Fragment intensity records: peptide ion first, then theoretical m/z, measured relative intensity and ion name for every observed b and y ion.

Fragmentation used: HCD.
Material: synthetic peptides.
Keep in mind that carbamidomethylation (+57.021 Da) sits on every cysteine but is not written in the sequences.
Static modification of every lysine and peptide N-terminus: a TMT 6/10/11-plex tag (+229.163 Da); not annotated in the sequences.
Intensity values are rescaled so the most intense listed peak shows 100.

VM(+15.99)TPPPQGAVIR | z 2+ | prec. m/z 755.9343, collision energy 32
[175.119]=21 (y1)
[329.239]=38 (b1)
[467.777]=8 (y9^2+)
[476.274]=13 (b2)
[515.330]=3 (y5)
[577.322]=23 (b3)
[740.441]=5 (y7)
[837.494]=13 (y8)
[934.547]=100 (y9)
[1035.595]=18 (y10)
[1124.597]=5 (b9)
[1182.630]=10 (y11)
[1223.666]=3 (b10)
[1336.750]=5 (b11)

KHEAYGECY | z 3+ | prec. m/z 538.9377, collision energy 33
[182.081]=20 (y1)
[342.112]=15 (y2)
[362.747]=3 (b2^2+)
[427.268]=14 (b3^2+)
[462.787]=24 (b4^2+)
[544.319]=23 (b5^2+)
[572.829]=32 (b6^2+)
[587.428]=2 (b1)
[637.351]=100 (b7^2+)
[717.366]=17 (b8^2+)

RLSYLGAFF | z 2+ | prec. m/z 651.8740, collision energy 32
[166.086]=54 (y1)
[313.155]=92 (y2)
[375.229]=7 (b4^2+)
[384.192]=4 (y3)
[386.271]=10 (b1)
[431.771]=14 (b5^2+)
[460.282]=42 (b6^2+)
[495.800]=100 (b7^2+)
[499.355]=4 (b2)
[554.297]=2 (y5)
[569.335]=44 (b8^2+)
[586.387]=5 (b3)
[717.361]=2 (y6)
[749.451]=12 (b4)
[862.535]=17 (b5)
[919.556]=32 (b6)
[990.593]=76 (b7)
[1137.662]=7 (b8)

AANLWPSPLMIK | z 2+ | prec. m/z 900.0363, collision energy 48
[301.207]=37 (b1)
[372.244]=41 (b2)
[376.276]=24 (y1)
[459.288]=2 (y6^2+)
[486.287]=100 (b3)
[489.360]=12 (y2)
[599.371]=25 (b4)
[620.400]=9 (y3)
[733.484]=2 (y4)
[785.451]=5 (b5)
[830.537]=6 (y5)
[917.569]=1 (y6)
[1014.622]=2 (y7)

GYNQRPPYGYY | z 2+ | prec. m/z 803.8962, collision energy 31
[182.081]=5 (y1)
[287.192]=9 (b1)
[345.145]=5 (y2)
[424.732]=14 (b5^2+)
[450.255]=14 (b2)
[564.298]=14 (b3)
[603.317]=9 (b8^2+)
[631.828]=23 (b9^2+)
[662.282]=5 (y5)
[692.357]=18 (b4)
[759.335]=100 (y6)
[848.458]=32 (b5)
[915.436]=9 (y7)
[1043.495]=9 (y8)
[1157.537]=18 (y9)
[1320.601]=9 (y10)

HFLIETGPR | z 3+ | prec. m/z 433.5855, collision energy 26
[165.100]=1 (y3^2+)
[175.119]=4 (y1)
[184.118]=3 (b1^2+)
[215.624]=2 (y4^2+)
[257.652]=31 (b2^2+)
[272.172]=5 (y2)
[314.194]=39 (b3^2+)
[329.193]=22 (y3)
[336.687]=4 (y6^2+)
[367.229]=62 (b1)
[370.736]=9 (b4^2+)
[430.241]=64 (y4)
[435.258]=8 (b5^2+)
[514.298]=91 (b2)
[559.283]=100 (y5)
[627.382]=77 (b3)
[672.367]=72 (y6)
[740.466]=9 (b4)
[785.452]=8 (y7)
[869.508]=2 (b5)

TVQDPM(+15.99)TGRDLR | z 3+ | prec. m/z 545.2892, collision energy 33
[175.119]=6 (y1)
[288.203]=98 (y2)
[308.680]=2 (y5^2+)
[331.218]=3 (b1)
[359.204]=1 (y6^2+)
[430.286]=4 (b2)
[481.248]=100 (y8^2+)
[558.345]=3 (b3)
[673.372]=79 (b4)
[673.832]=37 (b10^2+)

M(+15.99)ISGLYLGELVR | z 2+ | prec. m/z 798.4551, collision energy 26
[175.119]=100 (y1)
[274.187]=10 (y2)
[377.206]=70 (b1)
[387.271]=49 (y3)
[490.290]=42 (b2)
[573.336]=21 (y5)
[577.322]=21 (b3)
[634.343]=12 (b4)
[747.427]=45 (b5)
[849.483]=20 (y7)
[910.491]=21 (b6)
[1019.588]=48 (y9)
[1023.575]=20 (b7)
[1106.620]=79 (y10)
[1219.704]=72 (y11)
[1322.723]=16 (b10)
[1421.791]=32 (b11)

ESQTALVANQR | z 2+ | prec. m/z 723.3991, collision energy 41
[175.119]=57 (y1)
[303.178]=14 (y2)
[359.213]=53 (b1)
[417.220]=9 (y3)
[446.245]=24 (b2)
[488.258]=20 (y4)
[544.296]=1 (y10^2+)
[574.303]=31 (b3)
[587.326]=14 (y5)
[675.351]=44 (b4)
[700.410]=13 (y6)
[746.388]=100 (b5)
[771.447]=19 (y7)
[859.472]=76 (b6)
[872.495]=18 (y8)
[958.541]=22 (b7)
[1000.553]=9 (y9)
[1029.578]=9 (b8)
[1087.585]=32 (y10)
[1143.621]=4 (b9)

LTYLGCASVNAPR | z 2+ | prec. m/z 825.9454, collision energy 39
[175.119]=38 (y1)
[272.172]=38 (y2)
[343.209]=33 (y3)
[343.254]=83 (b1)
[444.302]=74 (b2)
[607.365]=65 (b3)
[643.352]=21 (y6)
[714.389]=21 (y7)
[720.449]=42 (b4)
[777.471]=28 (b5)
[931.441]=76 (y9)
[937.501]=28 (b6)
[1008.539]=20 (b7)
[1044.526]=51 (y10)
[1095.571]=16 (b8)
[1207.589]=43 (y11)
[1308.636]=100 (y12)

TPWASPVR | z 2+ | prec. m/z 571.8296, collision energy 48
[175.119]=100 (y1)
[274.187]=3 (y2)
[331.218]=75 (b1)
[371.240]=21 (y3)
[428.271]=3 (b2)
[458.272]=10 (y4)
[529.309]=12 (y5)
[614.350]=18 (b3)
[685.387]=13 (b4)
[715.389]=8 (y6)
[772.419]=6 (b5)
[812.441]=16 (y7)
[869.472]=2 (b6)